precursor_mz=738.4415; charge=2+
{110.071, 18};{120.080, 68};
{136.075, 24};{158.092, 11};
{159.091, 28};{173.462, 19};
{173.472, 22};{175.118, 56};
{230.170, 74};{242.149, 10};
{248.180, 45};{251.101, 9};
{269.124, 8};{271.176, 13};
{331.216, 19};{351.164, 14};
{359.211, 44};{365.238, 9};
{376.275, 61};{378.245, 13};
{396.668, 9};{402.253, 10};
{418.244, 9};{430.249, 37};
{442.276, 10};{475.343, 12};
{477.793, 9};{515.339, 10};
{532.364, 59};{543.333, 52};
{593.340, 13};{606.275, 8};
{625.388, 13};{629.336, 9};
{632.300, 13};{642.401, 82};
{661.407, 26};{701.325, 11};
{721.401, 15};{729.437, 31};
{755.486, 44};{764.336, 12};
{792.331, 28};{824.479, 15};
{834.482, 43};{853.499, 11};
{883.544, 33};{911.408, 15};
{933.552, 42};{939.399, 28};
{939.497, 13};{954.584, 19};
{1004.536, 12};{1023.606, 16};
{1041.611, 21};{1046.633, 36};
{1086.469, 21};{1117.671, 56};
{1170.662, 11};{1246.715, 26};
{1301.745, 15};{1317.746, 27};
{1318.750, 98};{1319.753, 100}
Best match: (+229.16)-EALVLQASFLR
Posterior probability: 99%
Modifications: a TMT 6/10/11-plex tag on the N-terminus
Chemical formula: C65[13C]4H115N16[15N]O18
Precursor mass error: -1.8 ppm
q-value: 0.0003
Stretches of unproven order: F9-L10
Peak identities:
mz,ion
120.080,immonium F
158.092,y1-17
175.118,y1
230.170,whole tag
242.149,LQ internal
271.176,y2-17
331.216,a1
359.211,b1
402.253,a2
418.244,y3-17
430.249,b2
515.339,a3
543.333,b3
593.340,y5
642.401,b4
721.401,y6
729.437,p-18^2+
755.486,b5
834.482,y7
883.544,b6
933.552,y8
954.584,b7
1023.606,b8-18
1041.611,b8
1046.633,y9
1117.671,y10
1170.662,b9-18

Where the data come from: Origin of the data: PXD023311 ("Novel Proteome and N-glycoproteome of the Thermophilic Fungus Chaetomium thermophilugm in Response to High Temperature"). The biological material was derived from Thermochaetoides thermophila. Conditions of this sample: strain: CGMCC 3.17990; material: mycelium; medium: CCM medium; time: 3 days growth; temperature: 30, 50 and 55 °C mixed in one TMT set; fraction: 4. Peptides were generated by digestion with trypsin. The spectra come from Q Exactive Plus, and fragmentation was by HCD.